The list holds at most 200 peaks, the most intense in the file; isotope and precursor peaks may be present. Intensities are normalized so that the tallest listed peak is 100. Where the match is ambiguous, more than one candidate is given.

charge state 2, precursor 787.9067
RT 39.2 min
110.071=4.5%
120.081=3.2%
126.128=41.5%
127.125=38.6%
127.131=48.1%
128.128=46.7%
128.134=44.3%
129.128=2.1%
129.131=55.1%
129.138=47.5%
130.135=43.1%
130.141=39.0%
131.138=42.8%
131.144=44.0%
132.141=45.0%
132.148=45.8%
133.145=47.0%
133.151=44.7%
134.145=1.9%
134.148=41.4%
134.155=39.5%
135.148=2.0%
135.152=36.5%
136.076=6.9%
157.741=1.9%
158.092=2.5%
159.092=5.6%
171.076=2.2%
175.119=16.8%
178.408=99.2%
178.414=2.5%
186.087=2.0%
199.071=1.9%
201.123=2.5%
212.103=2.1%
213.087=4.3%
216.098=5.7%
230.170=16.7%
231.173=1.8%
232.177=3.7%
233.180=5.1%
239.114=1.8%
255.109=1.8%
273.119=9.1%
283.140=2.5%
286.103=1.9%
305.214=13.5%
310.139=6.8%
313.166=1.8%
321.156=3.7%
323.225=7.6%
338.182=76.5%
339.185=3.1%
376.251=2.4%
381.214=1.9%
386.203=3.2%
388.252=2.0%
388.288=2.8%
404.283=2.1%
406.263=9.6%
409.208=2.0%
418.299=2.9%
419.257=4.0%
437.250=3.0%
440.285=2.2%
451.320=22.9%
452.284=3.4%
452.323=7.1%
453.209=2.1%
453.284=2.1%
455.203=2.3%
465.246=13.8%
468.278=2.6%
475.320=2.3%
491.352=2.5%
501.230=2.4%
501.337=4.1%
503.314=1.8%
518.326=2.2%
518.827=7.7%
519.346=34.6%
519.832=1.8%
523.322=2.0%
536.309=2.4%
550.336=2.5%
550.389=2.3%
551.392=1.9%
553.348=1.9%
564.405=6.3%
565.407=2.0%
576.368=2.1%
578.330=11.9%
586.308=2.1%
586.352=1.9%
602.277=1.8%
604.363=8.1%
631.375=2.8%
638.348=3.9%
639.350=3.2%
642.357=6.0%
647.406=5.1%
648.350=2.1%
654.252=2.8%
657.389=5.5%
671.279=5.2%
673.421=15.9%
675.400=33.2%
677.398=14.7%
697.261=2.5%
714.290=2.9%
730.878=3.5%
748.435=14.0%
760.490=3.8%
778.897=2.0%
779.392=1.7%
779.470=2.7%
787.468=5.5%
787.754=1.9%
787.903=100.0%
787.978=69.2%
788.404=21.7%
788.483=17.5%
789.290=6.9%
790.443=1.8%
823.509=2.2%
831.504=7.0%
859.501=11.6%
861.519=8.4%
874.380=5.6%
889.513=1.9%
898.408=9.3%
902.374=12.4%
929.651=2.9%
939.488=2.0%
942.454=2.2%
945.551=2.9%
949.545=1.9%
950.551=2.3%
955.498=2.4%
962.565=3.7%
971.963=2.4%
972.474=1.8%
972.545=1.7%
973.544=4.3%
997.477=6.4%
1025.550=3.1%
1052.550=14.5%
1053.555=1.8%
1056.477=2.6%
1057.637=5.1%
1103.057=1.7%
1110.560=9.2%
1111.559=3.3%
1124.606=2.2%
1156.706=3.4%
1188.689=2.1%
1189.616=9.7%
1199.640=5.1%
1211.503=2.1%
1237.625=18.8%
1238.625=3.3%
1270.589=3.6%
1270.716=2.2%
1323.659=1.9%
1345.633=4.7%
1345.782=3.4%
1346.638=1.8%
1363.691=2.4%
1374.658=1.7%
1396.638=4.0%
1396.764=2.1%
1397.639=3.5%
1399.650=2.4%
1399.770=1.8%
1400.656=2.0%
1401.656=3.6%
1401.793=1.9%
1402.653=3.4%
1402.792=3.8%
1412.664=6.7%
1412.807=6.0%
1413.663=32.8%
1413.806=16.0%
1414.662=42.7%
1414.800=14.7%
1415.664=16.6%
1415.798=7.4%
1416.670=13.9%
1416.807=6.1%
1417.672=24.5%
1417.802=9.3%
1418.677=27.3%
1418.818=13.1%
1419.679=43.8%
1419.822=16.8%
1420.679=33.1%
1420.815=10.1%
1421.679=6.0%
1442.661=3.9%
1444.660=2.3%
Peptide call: (tmtpro)-C(cam)LVALTC(cam)DYR (99%)
Mods: a TMTpro tag on the N-terminus, carbamidomethylation on C1 and carbamidomethylation on C7 | Formula: C61[13C]7H112N16[15N]2O20S2 | Theoretical neutral mass: 1573.7917 Da | Precursor error: +4.5 ppm | Protein: Enoyl-CoA delta isomerase 1, mitochondrial (ECI1, P42126) | Protein positions: 155-164 | Protein's organism: Homo sapiens | Observed mass: 1573.799 Da | Termini: one end was not made by the enzyme | Residues the ladder does not order: none
What each peak is: 787.903 precursor²⁺; 338.182 y2; 129.131 tag reporter; 127.131 tag reporter; 129.138 tag reporter; 133.145 tag reporter; 128.128 tag reporter; 132.148 tag reporter; 132.141 tag reporter; 133.151 tag reporter; 128.134 tag reporter; 131.144 tag reporter; 130.135 tag reporter; 131.138 tag reporter; 126.128 tag reporter; 134.148 tag reporter; 134.155 tag reporter; 130.141 tag reporter; 127.125 tag reporter; 135.152 tag reporter; 788.404 precursor²⁺ 13C; 1237.625 b8; 175.119 y1; 677.398 b3; 748.435 b4; 465.246 b1; 305.214 cleaved tag; 578.330 b2; 898.408 y7; 1110.560 y9; 861.519 b5; 136.076 immonium Y; 997.477 y8; 321.156 y2-NH3; 962.565 b6; 1238.625 b8 13C; 1111.559 y9 13C; 339.185 y2 13C; 437.250 a1; 714.290 y5; 697.261 y5-NH3; 158.092 y1-NH3; 550.336 a2; 453.209 y3; 129.128 tag reporter; 778.897 precursor-H2O²⁺; 135.148 tag reporter; 134.145 tag reporter; 779.392 precursor-H2O²⁺ 13C

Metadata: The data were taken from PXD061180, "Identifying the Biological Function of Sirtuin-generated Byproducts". Species sampled: Homo sapiens. Sample conditions: strain: HCT116; material: cell lysate; extract: soluble fraction after 48-58 °C heat gradient; multiplexed treatments: water control, O-acetyl-ADP-ribose, ADP-ribose, nicotinamide, NAD, AMP (1 mM each). Digestion protease: trypsin. The fragmentation method was HCD, and the measurements were made on Orbitrap Fusion Lumos.